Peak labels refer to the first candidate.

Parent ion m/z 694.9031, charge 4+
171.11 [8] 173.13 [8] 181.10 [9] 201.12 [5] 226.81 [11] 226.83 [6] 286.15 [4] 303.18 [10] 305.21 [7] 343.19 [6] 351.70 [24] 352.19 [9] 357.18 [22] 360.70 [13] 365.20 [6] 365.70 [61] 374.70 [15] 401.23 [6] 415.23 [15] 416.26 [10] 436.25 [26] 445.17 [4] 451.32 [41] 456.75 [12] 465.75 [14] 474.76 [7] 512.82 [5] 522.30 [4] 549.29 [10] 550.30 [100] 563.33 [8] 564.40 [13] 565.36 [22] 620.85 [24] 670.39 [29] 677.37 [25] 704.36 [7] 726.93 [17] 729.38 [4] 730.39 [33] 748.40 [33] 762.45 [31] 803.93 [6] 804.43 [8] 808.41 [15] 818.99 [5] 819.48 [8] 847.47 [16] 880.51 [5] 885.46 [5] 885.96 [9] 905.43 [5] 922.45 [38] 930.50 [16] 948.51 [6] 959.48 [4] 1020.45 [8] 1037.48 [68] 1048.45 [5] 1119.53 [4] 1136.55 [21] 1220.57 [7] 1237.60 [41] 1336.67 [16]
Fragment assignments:
y1 451.32
b9^2 762.45
b7^2 670.39
b6^2 620.85
y2 565.36
b8^2 726.93
intact tag 305.21
b4^2 512.82
b10^2 818.99
y5 880.51
Best match: [TMTpro]-ATK[TMTpro]DSEVIALPYDSLNK[TMTpro] (99%)
Modifications: a TMTpro tag on the N-terminus, a TMTpro tag on K3 and a TMTpro tag on K17
Molecular formula: C106[13C]21H209N23[15N]6O38
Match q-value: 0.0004
From protein: Cyclic nucleotide-binding domain-containing protein (Bd2098, Q6MLB6)
Location: 70-86
Organism: Bdellovibrio bacteriovorus
Order not shown by the fragments: A1-D4, S5-E6, P11-Y12, D13-L15
Likely also present: [TMTpro]-MNPTVTVDNMNFIQR, charge 3, m/z 695.36; its peaks: y2 303.18, y3 416.26, b2 550.30, y4 563.33, y5 677.37, b4 748.40, y6 808.41, b5 847.47, y7 922.45, b6 948.51, y8 1037.48, y9 1136.55, y10 1237.60, y11 1336.67

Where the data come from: This one is from Bdellovibrio bacteriovorus HD100. Sample conditions: strain: HD100 and K-12 MG1655; material: cell pellet; genotype: wild type; medium: Ca/HEPES buffer. enzyme=trypsin. The instrument in this experiment was Orbitrap Fusion Lumos.